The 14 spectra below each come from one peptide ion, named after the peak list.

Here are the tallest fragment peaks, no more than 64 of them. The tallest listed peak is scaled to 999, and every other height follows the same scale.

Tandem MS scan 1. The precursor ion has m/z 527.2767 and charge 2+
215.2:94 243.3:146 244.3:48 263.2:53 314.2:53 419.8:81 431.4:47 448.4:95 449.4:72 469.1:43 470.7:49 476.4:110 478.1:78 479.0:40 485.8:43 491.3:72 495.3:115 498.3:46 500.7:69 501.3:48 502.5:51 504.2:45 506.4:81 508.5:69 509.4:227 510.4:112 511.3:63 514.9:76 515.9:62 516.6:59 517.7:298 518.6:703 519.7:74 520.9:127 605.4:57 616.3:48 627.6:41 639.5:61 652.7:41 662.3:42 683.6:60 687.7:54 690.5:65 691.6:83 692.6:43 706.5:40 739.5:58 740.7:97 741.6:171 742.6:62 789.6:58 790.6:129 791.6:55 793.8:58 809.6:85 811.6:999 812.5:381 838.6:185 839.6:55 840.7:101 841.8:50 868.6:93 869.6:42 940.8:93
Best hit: IEATYVTEK (98%)
Mods: none | Formula: C47H76N10O17 | Calculated mass: 1052.5390 Da | Share of listed intensity explained: 39% | Cleavages seen: 5 of 8 | Residues whose order the peaks leave open: V6-K9
Ion assignments:
- 215.2: a2
- 243.3: b2
- 476.4: y4
- 518.6: p-H2O++
- 639.5: y5
- 740.7: y6
- 811.6: y7
- 812.5: y7 isotope
- 940.8: y8

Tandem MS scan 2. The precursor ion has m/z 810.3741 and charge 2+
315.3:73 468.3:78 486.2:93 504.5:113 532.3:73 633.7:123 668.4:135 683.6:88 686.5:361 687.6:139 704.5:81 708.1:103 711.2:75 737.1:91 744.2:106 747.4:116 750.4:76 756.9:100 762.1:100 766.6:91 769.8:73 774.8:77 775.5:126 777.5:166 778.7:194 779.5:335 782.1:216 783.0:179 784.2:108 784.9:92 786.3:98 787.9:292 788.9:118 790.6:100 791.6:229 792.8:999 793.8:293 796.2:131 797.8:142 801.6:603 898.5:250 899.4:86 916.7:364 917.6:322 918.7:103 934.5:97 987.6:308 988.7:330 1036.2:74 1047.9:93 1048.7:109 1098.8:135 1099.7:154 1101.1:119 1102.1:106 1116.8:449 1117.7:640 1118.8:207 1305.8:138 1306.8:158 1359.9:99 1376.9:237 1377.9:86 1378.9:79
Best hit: SSESIEATENAADAPK (99%)
Mods: none | Formula: C65H106N18O30 | Calculated mass: 1618.7322 Da | Share of listed intensity explained: 32% | Cleavages seen: 7 of 15 | Residues whose order the peaks leave open: S1-I5, T8-E9, A11-D13, P15-K16
Ion assignments:
- 315.3: y3
- 504.5: b5
- 633.7: b6
- 686.5: y7
- 687.6: y7 isotope
- 704.5: b7
- 801.6: p-H2O++
- 916.7: y9
- 934.5: b9
- 987.6: y10
- 1048.7: b10
- 1098.8: y11-H2O
- 1099.7: y11-NH3
- 1116.8: y11
- 1305.8: b13
- 1359.9: b14-NH3
- 1376.9: b14
- 1377.9: b14 isotope

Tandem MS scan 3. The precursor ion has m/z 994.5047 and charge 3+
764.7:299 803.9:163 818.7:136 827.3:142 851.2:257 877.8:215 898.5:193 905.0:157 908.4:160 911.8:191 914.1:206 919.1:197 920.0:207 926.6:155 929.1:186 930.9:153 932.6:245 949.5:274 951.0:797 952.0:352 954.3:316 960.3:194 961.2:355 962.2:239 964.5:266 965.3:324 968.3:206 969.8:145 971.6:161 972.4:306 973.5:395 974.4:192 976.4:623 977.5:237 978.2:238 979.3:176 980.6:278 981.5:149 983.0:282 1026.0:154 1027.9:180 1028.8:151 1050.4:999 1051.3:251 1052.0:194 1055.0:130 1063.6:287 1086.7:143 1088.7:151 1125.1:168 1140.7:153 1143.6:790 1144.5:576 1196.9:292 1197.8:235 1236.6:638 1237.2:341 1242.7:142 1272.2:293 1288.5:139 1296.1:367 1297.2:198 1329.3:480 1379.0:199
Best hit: ILVNAWWLGNNPELWDKPDVFDPSR (90%)
Mods: none | Formula: C140H201N35O38 | Calculated mass: 2980.4872 Da | Share of listed intensity explained: 14% | Cleavages seen: 5 of 24 | Residues whose order the peaks leave open: I1-A5, L8-G9, P12-K17, P18-R25
Ion assignments:
- 851.2: y14++
- 932.6: y8
- 965.3: y16++
- 1050.4: y18++
- 1236.6: y20++

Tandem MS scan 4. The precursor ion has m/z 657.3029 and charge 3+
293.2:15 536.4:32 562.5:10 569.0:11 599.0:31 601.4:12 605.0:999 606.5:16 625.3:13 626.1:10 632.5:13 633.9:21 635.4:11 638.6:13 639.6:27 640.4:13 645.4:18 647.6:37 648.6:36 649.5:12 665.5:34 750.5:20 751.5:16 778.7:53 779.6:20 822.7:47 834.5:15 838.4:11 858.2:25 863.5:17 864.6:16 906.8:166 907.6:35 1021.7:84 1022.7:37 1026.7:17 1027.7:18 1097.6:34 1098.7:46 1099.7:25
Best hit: ASPASEDIHEVVEDEQSK (90%)
Mods: none | Formula: C81H128N22O35 | Calculated mass: 1968.8912 Da | Share of listed intensity explained: 63% | Cleavages seen: 5 of 17 | Residues whose order the peaks leave open: E6-K18
Ion assignments:
- 605.0: y16+++
- 633.9: y17+++
- 778.7: y13++
- 822.7: y14++
- 858.2: y15++
- 906.8: y16++

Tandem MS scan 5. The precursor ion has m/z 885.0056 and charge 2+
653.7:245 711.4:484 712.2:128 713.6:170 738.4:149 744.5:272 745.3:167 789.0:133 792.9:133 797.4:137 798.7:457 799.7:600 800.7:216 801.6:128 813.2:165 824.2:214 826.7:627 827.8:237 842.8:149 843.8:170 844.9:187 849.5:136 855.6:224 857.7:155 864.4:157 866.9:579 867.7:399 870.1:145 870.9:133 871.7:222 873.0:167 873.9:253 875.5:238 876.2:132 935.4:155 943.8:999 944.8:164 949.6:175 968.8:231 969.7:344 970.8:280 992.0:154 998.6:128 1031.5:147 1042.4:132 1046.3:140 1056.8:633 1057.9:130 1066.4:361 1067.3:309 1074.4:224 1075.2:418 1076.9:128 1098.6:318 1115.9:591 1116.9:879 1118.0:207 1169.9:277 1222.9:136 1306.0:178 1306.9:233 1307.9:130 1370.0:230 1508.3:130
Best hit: DKGVSLLLPTDVVVADK (90%)
Mods: none | Formula: C79H137N19O26 | Calculated mass: 1767.9982 Da | Share of listed intensity explained: 20% | Cleavages seen: 4 of 16 | Residues whose order the peaks leave open: D1-V4, S5-L6, P9-K17
Ion assignments:
- 713.6: b7
- 826.7: b8
- 876.2: p-H2O++
- 943.8: y9
- 944.8: y9 isotope
- 1056.8: y10
- 1057.9: y10 isotope
- 1169.9: y11
- 1370.0: y13

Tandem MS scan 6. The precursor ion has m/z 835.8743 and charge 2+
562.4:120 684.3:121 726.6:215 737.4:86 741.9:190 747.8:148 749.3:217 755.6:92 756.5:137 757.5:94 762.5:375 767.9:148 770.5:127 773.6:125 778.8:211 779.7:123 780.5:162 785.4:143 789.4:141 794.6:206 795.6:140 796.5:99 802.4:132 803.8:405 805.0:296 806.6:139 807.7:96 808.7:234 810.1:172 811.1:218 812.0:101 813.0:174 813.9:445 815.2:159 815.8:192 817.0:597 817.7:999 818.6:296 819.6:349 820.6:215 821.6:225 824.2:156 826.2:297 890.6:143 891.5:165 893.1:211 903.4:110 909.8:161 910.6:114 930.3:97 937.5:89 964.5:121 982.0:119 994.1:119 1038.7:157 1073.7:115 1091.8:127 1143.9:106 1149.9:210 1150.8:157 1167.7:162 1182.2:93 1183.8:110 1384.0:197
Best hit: TSVSEEEFTVEEER (90%)
Mods: none | Formula: C69H107N17O31 | Calculated mass: 1669.7319 Da | Share of listed intensity explained: 10% | Cleavages seen: 3 of 13 | Residues whose order the peaks leave open: T1-E5, E7-V10, E11-R14
Ion assignments:
- 562.4: y4
- 762.5: y6 or b7
- 891.5: b8-H2O or y7-H2O
- 909.8: y7 or b8
- 1038.7: y8
- 1091.8: b10-H2O
- 1167.7: y9

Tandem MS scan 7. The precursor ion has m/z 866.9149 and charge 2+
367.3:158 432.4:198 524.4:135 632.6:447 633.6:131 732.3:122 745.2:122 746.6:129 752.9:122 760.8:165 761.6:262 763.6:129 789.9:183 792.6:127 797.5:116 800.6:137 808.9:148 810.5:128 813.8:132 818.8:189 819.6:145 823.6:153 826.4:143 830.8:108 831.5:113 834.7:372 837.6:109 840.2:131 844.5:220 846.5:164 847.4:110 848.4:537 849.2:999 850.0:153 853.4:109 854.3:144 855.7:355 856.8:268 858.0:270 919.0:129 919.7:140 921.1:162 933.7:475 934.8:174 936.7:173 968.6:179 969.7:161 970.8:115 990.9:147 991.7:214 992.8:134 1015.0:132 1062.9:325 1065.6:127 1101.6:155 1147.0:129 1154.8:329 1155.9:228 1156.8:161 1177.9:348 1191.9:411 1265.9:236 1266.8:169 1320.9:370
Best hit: EPSVEEEATETVSAVR (90%)
Mods: none | Formula: C71H117N19O31 | Calculated mass: 1731.8163 Da | Share of listed intensity explained: 24% | Cleavages seen: 7 of 15 | Residues whose order the peaks leave open: E1-V4, A8-T9, T11-V12, S13-R16
Ion assignments:
- 432.4: y4
- 524.4: b5-H2O
- 632.6: y6
- 633.6: y6 isotope
- 761.6: y7
- 800.6: b7
- 933.7: y9
- 934.8: y9 isotope
- 1062.9: y10
- 1101.6: b10
- 1191.9: y11
- 1320.9: y12

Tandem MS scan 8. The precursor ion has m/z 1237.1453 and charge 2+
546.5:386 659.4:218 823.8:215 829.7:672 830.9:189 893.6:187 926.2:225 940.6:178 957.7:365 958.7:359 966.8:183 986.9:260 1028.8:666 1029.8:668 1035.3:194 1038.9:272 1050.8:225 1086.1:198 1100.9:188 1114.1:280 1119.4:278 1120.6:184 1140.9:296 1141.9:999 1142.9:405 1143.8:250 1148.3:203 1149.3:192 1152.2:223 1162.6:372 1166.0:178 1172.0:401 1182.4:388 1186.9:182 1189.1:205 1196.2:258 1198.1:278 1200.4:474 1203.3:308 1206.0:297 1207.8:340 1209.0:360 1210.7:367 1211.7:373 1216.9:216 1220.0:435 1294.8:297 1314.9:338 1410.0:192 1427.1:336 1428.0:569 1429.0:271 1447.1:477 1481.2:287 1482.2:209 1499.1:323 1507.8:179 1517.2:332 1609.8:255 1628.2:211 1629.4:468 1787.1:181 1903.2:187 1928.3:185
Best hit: TNDLAGDGTTTSVVLAQGLINEGVK (90%)
Mods: none | Formula: C104H177N29O40 | Calculated mass: 2472.2708 Da | Share of listed intensity explained: 40% | Cleavages seen: 9 of 24 | Residues whose order the peaks leave open: N2-D7, G8-T9, S12-V14, G18-I20, N21-K25
Ion assignments:
- 546.5: y5
- 659.4: y6 or a7
- 829.7: y8
- 940.6: y9-NH3
- 957.7: y9
- 1028.8: y10
- 1029.8: b11-H2O
- 1141.9: y11
- 1142.9: y11 isotope
- 1186.9: y24++
- 1216.9: b13-NH3
- 1314.9: b14-H2O
- 1410.0: y14-NH3
- 1427.1: y14
- 1428.0: b15-H2O
- 1499.1: b16-H2O
- 1517.2: b16
- 1629.4: y16
- 1787.1: y18
- 1928.3: b20

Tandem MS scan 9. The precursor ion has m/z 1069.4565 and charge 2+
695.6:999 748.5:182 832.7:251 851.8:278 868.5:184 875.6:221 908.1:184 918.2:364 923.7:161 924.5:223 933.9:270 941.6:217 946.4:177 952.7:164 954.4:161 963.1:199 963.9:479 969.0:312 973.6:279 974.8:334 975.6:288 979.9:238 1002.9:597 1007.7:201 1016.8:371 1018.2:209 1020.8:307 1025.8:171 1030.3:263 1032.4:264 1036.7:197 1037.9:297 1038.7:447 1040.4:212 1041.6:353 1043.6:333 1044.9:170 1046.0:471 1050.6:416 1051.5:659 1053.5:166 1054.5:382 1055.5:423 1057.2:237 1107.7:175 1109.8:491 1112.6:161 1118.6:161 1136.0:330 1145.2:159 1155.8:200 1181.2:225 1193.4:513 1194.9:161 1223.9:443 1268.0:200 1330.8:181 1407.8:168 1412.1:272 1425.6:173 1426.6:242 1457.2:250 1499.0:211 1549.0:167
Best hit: ETDM(ox)FSGSSAADDLPFEFR (90%)
Mods: oxidation on M4 | Formula: C92H132N22O35S | Calculated mass: 2136.8946 Da | Share of listed intensity explained: 17% | Cleavages seen: 8 of 18 | Residues whose order the peaks leave open: E1-F5, G7-S8, S9-A10, P15-R19
Ion assignments:
- 695.6: y5
- 923.7: y7
- 1038.7: y8
- 1109.8: y9
- 1268.0: y11
- 1330.8: b13
- 1412.1: y13
- 1425.6: b14-H2O
- 1499.0: y14

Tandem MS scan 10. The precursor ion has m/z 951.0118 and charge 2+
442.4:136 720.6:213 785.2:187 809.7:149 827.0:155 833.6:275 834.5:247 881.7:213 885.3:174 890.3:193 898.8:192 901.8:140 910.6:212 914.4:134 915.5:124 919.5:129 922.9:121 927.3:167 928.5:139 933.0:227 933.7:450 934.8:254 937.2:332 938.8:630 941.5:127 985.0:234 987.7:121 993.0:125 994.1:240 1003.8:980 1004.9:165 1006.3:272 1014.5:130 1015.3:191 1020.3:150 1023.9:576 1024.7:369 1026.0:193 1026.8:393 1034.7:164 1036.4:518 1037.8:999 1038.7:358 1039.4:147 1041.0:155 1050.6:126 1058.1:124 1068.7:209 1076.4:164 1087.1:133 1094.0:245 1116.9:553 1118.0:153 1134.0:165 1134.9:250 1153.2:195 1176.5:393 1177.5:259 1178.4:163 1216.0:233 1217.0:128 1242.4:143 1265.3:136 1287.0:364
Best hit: NSEGNIAVIGLLYDIGPR (90%)
Mods: none | Formula: C84H137N23O27 | Calculated mass: 1900.0054 Da | Share of listed intensity explained: 24% | Cleavages seen: 7 of 17 | Residues whose order the peaks leave open: N1-I6, G10-L11, Y13-D14, I15-R18
Ion assignments:
- 442.4: y4
- 720.6: y6
- 833.6: y7
- 881.7: b9-NH3
- 898.8: b9
- 1003.8: y9
- 1004.9: y9 isotope
- 1068.7: b11
- 1116.9: y10
- 1118.0: y10 isotope
- 1216.0: y11
- 1217.0: y11 isotope
- 1287.0: y12

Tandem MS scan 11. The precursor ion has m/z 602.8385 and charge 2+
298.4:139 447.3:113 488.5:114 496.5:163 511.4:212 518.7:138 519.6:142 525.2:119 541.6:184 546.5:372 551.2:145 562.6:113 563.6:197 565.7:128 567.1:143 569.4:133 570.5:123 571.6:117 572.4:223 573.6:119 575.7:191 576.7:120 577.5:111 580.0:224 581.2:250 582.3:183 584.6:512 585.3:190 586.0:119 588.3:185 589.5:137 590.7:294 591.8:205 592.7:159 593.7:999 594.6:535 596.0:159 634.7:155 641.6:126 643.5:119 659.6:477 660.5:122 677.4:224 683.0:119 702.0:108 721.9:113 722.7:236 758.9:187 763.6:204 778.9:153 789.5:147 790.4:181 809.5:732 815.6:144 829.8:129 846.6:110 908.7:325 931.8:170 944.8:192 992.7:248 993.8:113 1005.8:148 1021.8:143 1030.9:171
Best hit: LFDAVSQVAVR (99%)
Mods: none | Formula: C54H89N15O16 | Calculated mass: 1203.6612 Da | Share of listed intensity explained: 21% | Cleavages seen: 6 of 10 | Residues whose order the peaks leave open: L1-F2, Q7-A9, V10-R11
Ion assignments:
- 447.3: b4
- 546.5: b5
- 572.4: y5
- 593.7: p-H2O++
- 659.6: y6
- 660.5: y6 isotope
- 829.8: y8
- 931.8: b9
- 944.8: y9

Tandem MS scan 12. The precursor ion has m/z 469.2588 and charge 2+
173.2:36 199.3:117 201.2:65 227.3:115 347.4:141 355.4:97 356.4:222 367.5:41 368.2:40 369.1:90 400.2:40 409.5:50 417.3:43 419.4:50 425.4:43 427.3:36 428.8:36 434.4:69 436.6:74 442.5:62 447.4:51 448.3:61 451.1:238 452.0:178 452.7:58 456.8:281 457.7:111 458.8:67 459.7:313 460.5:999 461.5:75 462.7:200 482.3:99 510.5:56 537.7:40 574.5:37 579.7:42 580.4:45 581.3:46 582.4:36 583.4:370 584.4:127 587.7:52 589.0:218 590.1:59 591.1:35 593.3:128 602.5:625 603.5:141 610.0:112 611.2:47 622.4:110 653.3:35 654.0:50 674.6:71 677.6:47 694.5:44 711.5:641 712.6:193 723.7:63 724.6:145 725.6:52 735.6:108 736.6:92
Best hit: LIQTGYSR (90%)
Mods: none | Formula: C41H68N12O13 | Calculated mass: 936.5029 Da | Share of listed intensity explained: 39% | Cleavages seen: 4 of 7 | Residues whose order the peaks leave open: Y6-R8
Ion assignments:
- 199.3: a2
- 227.3: b2
- 347.4: y6-H2O++
- 355.4: b3
- 356.4: y6++
- 425.4: y3
- 460.5: p-H2O++
- 482.3: y4
- 583.4: y5
- 584.4: y5 isotope
- 711.5: y6
- 712.6: y6 isotope

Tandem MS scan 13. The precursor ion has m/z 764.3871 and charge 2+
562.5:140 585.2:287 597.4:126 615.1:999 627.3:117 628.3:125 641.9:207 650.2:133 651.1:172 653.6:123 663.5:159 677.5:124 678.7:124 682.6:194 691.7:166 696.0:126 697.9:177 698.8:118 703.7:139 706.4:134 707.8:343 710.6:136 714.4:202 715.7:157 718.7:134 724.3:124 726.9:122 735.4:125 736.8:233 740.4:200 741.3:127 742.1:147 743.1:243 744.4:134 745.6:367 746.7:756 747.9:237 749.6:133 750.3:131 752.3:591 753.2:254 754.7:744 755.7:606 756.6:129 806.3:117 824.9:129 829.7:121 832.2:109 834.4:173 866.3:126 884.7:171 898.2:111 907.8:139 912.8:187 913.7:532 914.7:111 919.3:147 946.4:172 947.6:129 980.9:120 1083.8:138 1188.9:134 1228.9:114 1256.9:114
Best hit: ESLDGIGEVEQVPR (90%)
Mods: none | Formula: C64H106N18O25 | Calculated mass: 1526.7577 Da | Share of listed intensity explained: 15% | Cleavages seen: 3 of 13 | Residues whose order the peaks leave open: E1-D4, G5-I6, G7-V9, E10-R14
Ion assignments:
- 597.4: b6-H2O
- 615.1: b6
- 628.3: y5
- 913.7: y8
- 914.7: y8 isotope
- 1083.8: y10

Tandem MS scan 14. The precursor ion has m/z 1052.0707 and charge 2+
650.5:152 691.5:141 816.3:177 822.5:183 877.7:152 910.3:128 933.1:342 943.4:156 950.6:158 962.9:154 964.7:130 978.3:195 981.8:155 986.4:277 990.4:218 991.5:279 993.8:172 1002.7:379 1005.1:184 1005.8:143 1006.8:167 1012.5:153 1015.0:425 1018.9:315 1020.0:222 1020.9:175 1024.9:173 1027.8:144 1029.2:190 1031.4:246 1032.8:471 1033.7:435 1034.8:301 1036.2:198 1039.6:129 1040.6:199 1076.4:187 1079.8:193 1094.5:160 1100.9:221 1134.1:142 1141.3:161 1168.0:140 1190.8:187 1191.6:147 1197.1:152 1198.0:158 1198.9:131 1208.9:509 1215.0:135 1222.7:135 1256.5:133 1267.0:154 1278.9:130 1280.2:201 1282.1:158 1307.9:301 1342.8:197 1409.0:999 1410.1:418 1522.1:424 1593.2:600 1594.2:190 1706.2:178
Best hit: VGQIIAITVEEQGDIDKFK (99%)
Mods: none | Formula: C94H155N23O31 | Calculated mass: 2102.1259 Da | Share of listed intensity explained: 38% | Cleavages seen: 12 of 18 | Residues whose order the peaks leave open: G2-Q3, G13-D14, I15-K19
Ion assignments:
- 650.5: y5
- 877.7: b9-H2O
- 910.3: y16++
- 950.6: y8
- 1002.7: y18++
- 1006.8: b10-H2O
- 1024.9: b10
- 1079.8: y9
- 1190.8: y10-H2O
- 1191.6: y10-H2O isotope
- 1208.9: y10
- 1282.1: b12
- 1307.9: y11
- 1409.0: y12
- 1410.1: y12 isotope
- 1522.1: y13
- 1593.2: y14
- 1594.2: y14 isotope
- 1706.2: y15

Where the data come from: Sample from Selaginella moellendorffii. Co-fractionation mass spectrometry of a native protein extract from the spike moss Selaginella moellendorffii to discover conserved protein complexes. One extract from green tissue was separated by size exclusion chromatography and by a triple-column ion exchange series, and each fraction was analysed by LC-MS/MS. Proteins were cut into peptides with trypsin. Data were collected on Orbitrap Fusion Lumos. Fragment m/z values are accurate only to about 0.5.